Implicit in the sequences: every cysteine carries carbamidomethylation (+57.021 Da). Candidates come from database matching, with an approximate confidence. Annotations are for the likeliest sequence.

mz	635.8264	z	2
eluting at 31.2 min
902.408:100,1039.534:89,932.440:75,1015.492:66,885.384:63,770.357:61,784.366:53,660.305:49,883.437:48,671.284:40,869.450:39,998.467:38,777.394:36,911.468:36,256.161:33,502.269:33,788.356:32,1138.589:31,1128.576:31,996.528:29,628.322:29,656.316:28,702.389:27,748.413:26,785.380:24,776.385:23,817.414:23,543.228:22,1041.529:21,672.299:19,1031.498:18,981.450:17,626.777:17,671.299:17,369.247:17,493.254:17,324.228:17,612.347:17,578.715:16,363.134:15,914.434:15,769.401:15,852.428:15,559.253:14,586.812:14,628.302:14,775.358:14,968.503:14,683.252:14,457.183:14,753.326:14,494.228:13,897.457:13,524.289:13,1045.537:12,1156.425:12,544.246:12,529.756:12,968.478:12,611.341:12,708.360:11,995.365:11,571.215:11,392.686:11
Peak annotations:
| m/z | ion |
|---|---|
| 256.161 | b3 |
| 369.247 | b4 |
| 543.228 | int(NQHY) |
| 611.341 | b6 |
| 660.305 | y5 |
| 748.413 | b7 |
| 788.356 | y6 |
| 885.384 | y7-NH3 |
| 902.408 | y7 |
| 911.468 | b8 |
| 998.467 | y8-NH3 |
| 1015.492 | y8 |
| 1039.534 | b9 |
| 1128.576 | y9 |
| 1138.589 | b10 |
Top hit: AALLNQHYQVN
Confidence: 99%
Mods: none; Theoretical neutral mass: 1269.6466 Da; Error: -6.6 ppm; Explained intensity: 38%; Bonds covered: 9 of 10; Stretches of unproven order: none

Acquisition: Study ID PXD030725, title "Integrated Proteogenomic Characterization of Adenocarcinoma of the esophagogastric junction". The sample comes from Homo sapiens. The sample: material: esophagogastric junction tissue. Cleaved with trypsin. The peptides were measured on autoflex.